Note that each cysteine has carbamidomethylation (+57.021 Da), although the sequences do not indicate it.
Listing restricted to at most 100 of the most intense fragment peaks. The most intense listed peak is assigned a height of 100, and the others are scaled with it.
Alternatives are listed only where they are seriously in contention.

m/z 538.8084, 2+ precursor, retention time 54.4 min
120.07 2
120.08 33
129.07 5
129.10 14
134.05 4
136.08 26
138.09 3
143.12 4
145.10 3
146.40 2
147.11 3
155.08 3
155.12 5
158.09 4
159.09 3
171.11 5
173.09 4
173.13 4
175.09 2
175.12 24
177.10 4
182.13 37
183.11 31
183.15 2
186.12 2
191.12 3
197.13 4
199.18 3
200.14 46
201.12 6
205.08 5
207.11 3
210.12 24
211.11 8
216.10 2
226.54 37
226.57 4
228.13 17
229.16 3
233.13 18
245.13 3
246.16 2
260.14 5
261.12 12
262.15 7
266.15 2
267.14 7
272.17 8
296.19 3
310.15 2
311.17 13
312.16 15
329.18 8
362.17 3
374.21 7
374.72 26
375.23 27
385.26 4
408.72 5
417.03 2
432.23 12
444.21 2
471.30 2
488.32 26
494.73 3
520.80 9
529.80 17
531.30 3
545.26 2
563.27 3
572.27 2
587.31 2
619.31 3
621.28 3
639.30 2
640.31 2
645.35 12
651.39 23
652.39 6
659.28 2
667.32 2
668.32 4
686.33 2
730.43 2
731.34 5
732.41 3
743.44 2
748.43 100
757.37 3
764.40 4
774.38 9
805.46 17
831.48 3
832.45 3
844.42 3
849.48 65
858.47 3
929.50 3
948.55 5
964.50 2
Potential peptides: {"QVTPYILSR": "99%"}
PTMs: none; Bond coverage: 7 of 8; Taxon: Fervidobacterium changbaicum; Order not fixed by the main ion series: P4-Y5
Fragment matches:
748.43	y6
849.48	y7
200.14	a2
183.11	internal VT-H2O
375.23	y3
136.08	immonium Y
488.32	y4
374.72	y6^2
210.12	b2-H2O
175.12	y1
233.13	internal PY-CO
228.13	b2
529.80	prec-H2O^2
312.16	b3-NH3
311.17	b3-H2O
261.12	internal PY
211.11	b2-NH3
329.18	b3
374.21	internal PYI
262.15	y2
201.12	internal VT
948.55	y8
173.13	internal VT-CO
158.09	y1-NH3
831.48	y7-H2O
362.17	internal TPY
245.13	y2-NH3
832.45	y7-NH3
572.27	b5-NH3
471.30	y4-NH3

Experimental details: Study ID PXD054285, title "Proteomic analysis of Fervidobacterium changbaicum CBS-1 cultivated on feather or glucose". The analysed material came from Fervidobacterium changbaicum. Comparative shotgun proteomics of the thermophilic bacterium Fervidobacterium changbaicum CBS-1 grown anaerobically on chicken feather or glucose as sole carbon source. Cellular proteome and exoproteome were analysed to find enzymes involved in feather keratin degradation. Digestion was done with trypsin. MS used: Orbitrap Exploris 480.